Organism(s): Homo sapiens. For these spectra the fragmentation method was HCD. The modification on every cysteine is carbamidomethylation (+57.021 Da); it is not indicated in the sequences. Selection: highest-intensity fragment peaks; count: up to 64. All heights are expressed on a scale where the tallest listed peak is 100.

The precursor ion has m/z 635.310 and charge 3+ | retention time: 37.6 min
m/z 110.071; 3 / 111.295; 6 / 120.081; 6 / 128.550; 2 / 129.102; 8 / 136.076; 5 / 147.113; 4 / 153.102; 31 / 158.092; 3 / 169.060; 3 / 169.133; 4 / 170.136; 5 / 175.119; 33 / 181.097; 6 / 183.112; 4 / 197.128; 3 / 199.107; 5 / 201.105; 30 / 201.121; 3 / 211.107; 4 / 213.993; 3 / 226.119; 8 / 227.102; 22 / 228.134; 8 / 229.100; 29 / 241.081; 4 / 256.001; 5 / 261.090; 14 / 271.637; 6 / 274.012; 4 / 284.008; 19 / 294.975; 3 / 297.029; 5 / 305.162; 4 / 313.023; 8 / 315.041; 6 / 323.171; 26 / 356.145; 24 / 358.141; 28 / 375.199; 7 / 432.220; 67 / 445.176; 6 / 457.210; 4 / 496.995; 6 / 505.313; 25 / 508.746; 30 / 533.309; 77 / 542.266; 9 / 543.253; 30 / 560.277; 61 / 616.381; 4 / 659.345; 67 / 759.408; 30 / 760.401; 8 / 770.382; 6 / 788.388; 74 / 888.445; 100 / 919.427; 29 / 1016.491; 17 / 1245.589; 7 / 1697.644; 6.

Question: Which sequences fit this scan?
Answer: PPQPLPEEPMEVQGAER (99%)

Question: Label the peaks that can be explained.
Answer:
* 175.119 = y1 +R
* 375.199 = y3 +AE
* 432.220 = y4 +G
* 560.277 = y5 +Q
* 659.345 = y6 +V
* 788.388 = y7 +E
* 919.427 = y8 +M
* 1016.491 = y9 +P
* 508.746 = y9^2+
* 323.171 = b3 +PPQ
* 533.309 = b5 +PL
* 759.408 = b7 +PE
* 888.445 = b8 +E
* 1245.589 = b11 +PME
* 158.092 = y1-NH3
* 542.266 = y5-H2O
* 543.253 = y5-NH3
* 271.637 = y5-H2O^2+
* 770.382 = y7-H2O
* 305.162 = b3-H2O
* 505.313 = a5
* 199.107 = int(PE-CO)
* 201.105 = int(PM-CO)
* 226.119 = int(PQ)
* 227.102 = int(PE)
* 228.134 = int(VQ)
* 229.100 = int(PM)
* 261.090 = int(ME)
* 356.145 = int(PEE)
* 358.141 = int(EPM)
* 457.210 = int(PMEV)

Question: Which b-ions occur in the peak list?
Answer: b3, b5, b7, b8 and b11.